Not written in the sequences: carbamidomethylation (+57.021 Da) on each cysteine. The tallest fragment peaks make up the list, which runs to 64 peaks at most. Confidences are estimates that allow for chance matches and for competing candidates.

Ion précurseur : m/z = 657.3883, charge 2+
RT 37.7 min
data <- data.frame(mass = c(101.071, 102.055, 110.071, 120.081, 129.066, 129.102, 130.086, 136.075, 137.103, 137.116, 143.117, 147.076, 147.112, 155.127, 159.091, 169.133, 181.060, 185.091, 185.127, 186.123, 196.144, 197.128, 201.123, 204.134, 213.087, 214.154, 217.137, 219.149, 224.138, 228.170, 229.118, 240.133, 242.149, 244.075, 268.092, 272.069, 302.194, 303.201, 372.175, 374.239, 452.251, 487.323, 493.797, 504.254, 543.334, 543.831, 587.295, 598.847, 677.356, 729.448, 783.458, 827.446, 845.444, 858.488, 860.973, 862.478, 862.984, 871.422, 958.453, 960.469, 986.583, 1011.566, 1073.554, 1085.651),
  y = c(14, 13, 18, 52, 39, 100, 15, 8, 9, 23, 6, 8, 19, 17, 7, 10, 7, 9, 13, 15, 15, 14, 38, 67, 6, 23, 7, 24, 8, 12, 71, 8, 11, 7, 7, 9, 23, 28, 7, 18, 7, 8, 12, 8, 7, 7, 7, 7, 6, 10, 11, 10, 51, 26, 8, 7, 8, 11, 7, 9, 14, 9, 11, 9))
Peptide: VEVKEELLAVGK
Confidence in the match: 0.99
Alternative assignments: none in contention
Modifications: none; Explained intensity: 47%; Protein: Proliferation marker protein Ki-67 (MKI67, P46013); Residues: 2849-2860; Species: Homo sapiens; Measured neutral mass: 1312.762 Da; Residues whose order the peaks leave open: V1-E2, E6-L7
Annotated peaks: 129.10 = y1-18 | 229.12 = b2 | 204.13 = y2 | 201.12 = a2 | 303.20 = y3 | 858.49 = y8 | 147.11 = y1 | 374.24 = y4 | 186.12 = y2-18 | 130.09 = y1-17 | 986.58 = y9 | 102.06 = Imm-E | 493.80 = y9^2 | 729.45 = y7 | 827.45 = b7 | 1085.65 = y10 | 1011.57 = b9 | 487.32 = y5 | 543.83 = y10^2 iso1 | 543.33 = y10^2 | 598.85 = y11-18^2 | 372.18 = EEL internal

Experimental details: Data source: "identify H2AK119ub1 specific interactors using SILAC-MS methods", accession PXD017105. The sample material stems from Homo sapiens. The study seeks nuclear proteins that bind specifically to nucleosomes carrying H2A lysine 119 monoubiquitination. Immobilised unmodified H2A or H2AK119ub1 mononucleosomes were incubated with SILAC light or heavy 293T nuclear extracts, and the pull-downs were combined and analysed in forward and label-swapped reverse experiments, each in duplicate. The sample: strain: HEK293T; material: nuclear extract pull-down; extract: mononucleosome pull-down, in-gel digest; bait: H2AK119ub1 mononucleosome and unmodified H2A mononucleosome mixed. The proteins were cleaved with trypsin. Run on Q Exactive, fragmented with HCD.